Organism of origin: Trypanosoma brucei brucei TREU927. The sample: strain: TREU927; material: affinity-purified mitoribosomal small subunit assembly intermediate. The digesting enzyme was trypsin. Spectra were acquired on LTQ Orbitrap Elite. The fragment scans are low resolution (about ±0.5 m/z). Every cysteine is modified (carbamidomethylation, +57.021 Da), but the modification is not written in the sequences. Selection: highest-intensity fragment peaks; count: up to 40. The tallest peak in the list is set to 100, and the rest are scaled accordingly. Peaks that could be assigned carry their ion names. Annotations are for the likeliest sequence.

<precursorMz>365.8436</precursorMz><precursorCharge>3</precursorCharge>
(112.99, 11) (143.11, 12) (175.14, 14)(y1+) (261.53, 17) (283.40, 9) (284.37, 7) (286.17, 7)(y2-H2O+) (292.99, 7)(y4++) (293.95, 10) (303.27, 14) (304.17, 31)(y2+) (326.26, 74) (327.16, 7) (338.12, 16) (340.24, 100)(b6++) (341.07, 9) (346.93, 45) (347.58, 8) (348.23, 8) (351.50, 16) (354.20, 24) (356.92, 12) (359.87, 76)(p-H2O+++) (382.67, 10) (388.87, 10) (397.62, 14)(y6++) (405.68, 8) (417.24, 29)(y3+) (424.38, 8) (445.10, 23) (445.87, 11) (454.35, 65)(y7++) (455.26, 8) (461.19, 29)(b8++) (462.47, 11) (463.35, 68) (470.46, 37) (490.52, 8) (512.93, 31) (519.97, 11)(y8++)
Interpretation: GMLPLEIER, carrying a calcium ion in place of two protons (+37.947 Da) at an undetermined site, probability 90%
From protein: Uncharacterized protein (Tb10.389.1710, Q389D7); Position in protein: 259-267